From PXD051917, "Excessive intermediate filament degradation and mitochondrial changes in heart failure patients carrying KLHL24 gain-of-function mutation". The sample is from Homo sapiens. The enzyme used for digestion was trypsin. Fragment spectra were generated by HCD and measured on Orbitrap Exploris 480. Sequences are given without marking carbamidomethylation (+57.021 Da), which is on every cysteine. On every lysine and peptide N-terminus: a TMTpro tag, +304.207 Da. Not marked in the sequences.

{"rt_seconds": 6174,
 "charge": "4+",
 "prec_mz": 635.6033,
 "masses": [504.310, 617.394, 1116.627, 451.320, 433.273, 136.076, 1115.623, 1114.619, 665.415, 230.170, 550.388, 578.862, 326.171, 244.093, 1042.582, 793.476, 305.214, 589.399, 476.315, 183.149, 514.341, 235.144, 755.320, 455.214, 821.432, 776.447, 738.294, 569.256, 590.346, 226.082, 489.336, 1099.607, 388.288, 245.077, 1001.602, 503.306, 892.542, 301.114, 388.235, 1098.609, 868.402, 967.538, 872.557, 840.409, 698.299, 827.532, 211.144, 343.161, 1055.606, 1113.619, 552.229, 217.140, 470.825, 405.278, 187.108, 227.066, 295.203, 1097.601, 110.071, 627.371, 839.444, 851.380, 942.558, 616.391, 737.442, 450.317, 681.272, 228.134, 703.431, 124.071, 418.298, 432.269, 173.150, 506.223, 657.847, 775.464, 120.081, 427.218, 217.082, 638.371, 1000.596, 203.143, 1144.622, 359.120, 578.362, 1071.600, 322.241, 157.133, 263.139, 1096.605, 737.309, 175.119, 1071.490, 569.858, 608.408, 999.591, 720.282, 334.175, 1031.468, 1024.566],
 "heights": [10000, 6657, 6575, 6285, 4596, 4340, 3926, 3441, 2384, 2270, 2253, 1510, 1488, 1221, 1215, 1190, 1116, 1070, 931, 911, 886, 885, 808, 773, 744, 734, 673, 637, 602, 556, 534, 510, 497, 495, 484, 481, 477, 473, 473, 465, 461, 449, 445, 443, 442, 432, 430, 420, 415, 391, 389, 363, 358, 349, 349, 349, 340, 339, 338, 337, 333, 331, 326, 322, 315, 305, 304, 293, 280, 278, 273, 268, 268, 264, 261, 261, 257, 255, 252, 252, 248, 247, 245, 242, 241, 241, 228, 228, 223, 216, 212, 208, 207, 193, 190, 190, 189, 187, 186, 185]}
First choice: QAIPLDENEGIYVQDVK, probability 99%
Molecular formula: C101[13C]14H185N23[15N]4O36 | Theoretical neutral mass: 2538.3827 Da | Error: +0.6 ppm | Matched intensity: 59% | Neutral mass: 2538.384 Da | Residues the ladder does not order: P4-L5, N8-I11
Peak assignments:
y1 +K: 451.320
y2 +V: 550.388
y3 +D: 665.415
y4 +Q: 793.476
y5 +V: 892.542
y6 +Y: 1055.606
b1 +Q: 433.273
b2 +A: 504.310
b3 +I: 617.394
b5 +PL: 827.532
b6 +D: 942.558
b7 +E: 1071.600
y4-H2O: 775.464
y4-NH3: 776.447
y4-H2O++: 388.235
a1: 405.278
a2: 476.315
a3: 589.399
internal IP-CO: 183.149
internal IP: 211.144
internal DE-CO: 217.082
internal EN-H2O: 226.082
internal DE-H2O: 227.066
internal VQ: 228.134
internal YV-CO: 235.144
internal EN: 244.093
internal DE: 245.077
internal YV: 263.139
internal NEG: 301.114
internal PLD: 326.171
internal GIY: 334.175
internal VQD: 343.161
internal DEN: 359.120
internal PLDE: 455.214
internal YVQD: 506.223
internal PLDEN: 569.256
internal PLDENE: 698.299
imm Y: 136.076
cleaved tag: 305.214